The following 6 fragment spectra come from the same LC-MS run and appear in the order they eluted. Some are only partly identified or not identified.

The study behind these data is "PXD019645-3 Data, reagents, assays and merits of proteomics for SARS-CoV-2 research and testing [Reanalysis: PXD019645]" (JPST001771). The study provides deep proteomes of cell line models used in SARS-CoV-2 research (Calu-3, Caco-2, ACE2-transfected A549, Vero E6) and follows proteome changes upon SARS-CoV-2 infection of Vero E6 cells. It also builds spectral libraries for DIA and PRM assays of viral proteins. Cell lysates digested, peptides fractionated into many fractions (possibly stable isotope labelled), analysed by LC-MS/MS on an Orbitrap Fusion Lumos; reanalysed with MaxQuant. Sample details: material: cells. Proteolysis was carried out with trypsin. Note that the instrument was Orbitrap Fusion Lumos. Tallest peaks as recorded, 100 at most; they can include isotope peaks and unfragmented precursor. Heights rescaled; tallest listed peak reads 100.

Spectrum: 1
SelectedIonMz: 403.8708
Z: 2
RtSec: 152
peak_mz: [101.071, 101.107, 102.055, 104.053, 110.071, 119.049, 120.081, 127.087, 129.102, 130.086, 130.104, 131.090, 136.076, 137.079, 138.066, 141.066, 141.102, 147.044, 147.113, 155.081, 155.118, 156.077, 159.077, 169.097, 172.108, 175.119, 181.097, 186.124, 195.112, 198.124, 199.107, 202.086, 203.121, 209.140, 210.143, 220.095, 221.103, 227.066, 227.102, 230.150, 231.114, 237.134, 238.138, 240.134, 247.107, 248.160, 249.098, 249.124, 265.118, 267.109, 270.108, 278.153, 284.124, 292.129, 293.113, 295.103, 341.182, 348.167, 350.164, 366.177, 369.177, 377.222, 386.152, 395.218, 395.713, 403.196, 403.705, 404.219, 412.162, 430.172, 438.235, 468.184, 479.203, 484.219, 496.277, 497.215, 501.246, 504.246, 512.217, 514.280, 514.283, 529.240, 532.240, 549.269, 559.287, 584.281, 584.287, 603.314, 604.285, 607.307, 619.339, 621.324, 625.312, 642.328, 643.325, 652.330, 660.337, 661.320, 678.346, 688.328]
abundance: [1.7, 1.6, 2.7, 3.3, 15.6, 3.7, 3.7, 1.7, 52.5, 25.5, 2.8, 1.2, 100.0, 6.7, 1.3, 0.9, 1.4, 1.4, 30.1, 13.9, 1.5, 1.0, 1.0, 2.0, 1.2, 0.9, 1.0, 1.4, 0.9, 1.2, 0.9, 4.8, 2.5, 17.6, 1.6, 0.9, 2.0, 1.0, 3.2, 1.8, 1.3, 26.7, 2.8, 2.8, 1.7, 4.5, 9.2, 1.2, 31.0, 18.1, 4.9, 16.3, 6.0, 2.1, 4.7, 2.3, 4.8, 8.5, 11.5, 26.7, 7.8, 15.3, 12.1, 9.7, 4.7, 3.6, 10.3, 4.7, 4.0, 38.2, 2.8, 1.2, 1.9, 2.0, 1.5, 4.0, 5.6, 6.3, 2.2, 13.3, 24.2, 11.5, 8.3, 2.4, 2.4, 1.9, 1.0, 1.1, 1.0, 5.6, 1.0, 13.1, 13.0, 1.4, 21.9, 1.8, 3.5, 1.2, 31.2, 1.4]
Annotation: no assignments
Putative peptide: unidentified

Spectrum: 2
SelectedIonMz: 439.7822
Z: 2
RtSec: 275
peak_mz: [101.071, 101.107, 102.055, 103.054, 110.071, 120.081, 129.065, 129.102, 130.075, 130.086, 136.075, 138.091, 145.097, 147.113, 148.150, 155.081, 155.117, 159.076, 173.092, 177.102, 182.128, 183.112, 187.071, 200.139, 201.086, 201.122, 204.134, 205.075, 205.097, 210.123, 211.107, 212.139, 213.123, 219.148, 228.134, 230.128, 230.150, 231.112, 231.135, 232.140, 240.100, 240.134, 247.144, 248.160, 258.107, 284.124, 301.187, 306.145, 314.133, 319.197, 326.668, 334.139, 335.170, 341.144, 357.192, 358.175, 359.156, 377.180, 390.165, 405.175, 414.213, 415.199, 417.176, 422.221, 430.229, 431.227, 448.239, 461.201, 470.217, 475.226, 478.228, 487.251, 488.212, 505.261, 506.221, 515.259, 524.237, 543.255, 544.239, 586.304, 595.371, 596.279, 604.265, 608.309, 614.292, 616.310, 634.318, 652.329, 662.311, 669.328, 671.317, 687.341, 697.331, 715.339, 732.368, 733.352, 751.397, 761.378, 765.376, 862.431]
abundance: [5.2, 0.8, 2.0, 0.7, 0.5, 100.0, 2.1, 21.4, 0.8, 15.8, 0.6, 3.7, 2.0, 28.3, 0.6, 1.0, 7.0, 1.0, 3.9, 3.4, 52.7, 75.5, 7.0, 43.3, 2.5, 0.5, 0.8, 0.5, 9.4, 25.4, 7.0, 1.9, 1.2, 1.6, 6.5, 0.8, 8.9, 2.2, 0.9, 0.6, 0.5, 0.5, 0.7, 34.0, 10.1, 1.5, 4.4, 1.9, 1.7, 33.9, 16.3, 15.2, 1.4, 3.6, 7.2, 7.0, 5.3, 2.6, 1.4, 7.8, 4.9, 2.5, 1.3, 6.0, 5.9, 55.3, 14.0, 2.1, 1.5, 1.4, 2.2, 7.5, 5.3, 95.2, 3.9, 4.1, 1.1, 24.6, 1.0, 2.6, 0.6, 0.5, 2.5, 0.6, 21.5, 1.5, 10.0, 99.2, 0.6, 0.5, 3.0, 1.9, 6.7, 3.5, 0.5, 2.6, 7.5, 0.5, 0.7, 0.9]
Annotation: no assignments
Putative peptide: not identified

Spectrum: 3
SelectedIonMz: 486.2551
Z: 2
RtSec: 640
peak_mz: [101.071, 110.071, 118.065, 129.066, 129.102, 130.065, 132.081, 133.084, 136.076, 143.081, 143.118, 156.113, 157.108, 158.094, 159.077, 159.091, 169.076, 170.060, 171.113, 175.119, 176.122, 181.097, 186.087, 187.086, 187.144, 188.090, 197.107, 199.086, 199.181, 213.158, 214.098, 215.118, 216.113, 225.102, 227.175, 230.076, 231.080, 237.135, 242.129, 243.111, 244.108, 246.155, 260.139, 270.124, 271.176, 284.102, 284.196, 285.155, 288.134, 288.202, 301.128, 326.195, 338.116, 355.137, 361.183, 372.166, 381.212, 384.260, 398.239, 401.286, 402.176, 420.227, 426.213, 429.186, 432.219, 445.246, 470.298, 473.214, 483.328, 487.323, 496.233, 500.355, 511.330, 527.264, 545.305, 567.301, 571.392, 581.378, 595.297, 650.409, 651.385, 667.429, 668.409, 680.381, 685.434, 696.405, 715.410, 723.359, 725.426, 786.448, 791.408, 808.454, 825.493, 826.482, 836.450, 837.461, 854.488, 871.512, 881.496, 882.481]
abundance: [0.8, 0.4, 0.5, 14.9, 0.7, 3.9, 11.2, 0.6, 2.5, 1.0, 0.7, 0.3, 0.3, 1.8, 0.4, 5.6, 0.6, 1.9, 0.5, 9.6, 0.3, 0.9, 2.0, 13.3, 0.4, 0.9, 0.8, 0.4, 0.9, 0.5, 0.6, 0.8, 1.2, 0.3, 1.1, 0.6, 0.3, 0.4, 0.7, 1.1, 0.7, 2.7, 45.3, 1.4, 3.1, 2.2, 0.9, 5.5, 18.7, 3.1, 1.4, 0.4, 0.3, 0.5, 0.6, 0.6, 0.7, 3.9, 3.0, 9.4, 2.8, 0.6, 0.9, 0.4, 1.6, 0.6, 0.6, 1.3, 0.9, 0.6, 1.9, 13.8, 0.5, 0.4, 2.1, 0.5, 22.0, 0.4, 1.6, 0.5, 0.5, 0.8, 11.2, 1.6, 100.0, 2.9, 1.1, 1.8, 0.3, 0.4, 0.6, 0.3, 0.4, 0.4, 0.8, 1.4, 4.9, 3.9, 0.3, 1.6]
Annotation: no assignments
Putative peptide: unassigned
Seems to contain ions of: TWNAVLLR [z=2] - y1 175.119, b2 288.134, y2 288.202, y3 401.286, b3 402.176, b4 473.214, y4 500.355, y5 571.392, y6 685.434, y7 871.512

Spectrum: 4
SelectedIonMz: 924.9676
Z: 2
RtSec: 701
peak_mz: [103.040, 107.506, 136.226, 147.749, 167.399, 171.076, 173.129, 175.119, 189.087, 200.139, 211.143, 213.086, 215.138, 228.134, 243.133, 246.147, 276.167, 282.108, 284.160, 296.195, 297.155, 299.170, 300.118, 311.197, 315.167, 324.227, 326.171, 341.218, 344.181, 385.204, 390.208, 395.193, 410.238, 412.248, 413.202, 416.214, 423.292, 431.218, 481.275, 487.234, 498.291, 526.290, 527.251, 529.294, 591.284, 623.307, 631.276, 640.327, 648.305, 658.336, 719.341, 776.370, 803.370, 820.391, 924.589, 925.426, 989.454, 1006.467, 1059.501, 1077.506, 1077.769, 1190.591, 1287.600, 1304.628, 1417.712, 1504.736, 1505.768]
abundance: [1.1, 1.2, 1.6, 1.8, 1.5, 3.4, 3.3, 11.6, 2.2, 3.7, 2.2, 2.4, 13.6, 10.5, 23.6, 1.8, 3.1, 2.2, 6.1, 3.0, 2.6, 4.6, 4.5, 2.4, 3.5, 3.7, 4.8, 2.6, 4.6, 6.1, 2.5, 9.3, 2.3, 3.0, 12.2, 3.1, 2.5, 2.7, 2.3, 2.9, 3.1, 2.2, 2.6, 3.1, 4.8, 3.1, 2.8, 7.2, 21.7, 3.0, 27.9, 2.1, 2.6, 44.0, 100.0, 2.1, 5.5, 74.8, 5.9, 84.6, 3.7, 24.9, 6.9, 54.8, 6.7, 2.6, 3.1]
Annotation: no assignments
Putative peptide: unassigned

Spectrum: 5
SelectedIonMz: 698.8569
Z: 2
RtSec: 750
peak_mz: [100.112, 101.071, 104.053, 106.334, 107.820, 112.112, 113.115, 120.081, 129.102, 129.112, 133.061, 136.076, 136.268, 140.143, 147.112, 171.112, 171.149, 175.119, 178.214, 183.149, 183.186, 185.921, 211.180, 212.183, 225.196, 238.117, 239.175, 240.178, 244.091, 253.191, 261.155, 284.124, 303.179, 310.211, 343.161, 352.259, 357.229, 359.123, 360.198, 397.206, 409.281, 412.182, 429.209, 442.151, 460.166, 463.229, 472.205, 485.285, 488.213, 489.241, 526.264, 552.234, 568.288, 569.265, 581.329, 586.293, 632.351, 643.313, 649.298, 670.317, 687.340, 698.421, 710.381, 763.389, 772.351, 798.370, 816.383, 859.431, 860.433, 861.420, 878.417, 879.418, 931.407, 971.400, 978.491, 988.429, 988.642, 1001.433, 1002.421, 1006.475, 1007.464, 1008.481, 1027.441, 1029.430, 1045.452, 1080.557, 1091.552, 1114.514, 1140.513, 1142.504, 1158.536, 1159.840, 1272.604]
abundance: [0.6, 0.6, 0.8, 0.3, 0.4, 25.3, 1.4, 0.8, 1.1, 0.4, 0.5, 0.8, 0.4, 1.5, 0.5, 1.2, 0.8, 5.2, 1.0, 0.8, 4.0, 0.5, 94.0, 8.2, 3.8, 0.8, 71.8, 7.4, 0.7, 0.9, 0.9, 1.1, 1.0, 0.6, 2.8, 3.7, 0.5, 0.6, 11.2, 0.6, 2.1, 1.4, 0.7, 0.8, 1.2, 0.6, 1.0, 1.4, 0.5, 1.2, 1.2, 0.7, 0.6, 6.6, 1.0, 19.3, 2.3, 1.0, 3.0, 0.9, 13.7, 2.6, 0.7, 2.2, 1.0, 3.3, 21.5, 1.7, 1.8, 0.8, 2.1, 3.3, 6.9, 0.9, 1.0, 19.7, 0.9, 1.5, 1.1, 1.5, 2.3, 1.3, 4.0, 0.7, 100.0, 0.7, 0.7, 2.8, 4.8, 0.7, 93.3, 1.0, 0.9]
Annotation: no assignments
Putative peptide: none found

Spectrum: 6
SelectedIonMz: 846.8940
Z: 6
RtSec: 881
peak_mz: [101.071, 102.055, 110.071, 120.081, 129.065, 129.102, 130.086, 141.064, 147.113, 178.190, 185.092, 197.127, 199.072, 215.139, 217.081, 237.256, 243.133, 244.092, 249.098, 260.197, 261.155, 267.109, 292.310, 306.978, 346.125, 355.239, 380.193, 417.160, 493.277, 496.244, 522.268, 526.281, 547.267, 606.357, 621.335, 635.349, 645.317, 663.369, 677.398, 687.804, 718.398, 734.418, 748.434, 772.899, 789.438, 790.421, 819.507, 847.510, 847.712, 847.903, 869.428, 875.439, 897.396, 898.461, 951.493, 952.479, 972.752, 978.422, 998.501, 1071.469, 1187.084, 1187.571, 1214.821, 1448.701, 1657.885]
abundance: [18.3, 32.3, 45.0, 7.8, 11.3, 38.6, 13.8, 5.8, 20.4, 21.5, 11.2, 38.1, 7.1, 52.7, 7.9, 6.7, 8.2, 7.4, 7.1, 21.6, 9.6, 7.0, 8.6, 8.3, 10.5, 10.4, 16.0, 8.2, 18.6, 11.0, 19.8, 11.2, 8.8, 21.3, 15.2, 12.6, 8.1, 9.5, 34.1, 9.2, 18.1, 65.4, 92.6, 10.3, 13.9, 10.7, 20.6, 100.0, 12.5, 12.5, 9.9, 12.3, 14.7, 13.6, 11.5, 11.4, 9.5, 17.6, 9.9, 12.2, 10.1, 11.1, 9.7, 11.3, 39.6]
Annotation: no assignments
Putative peptide: no peptide assigned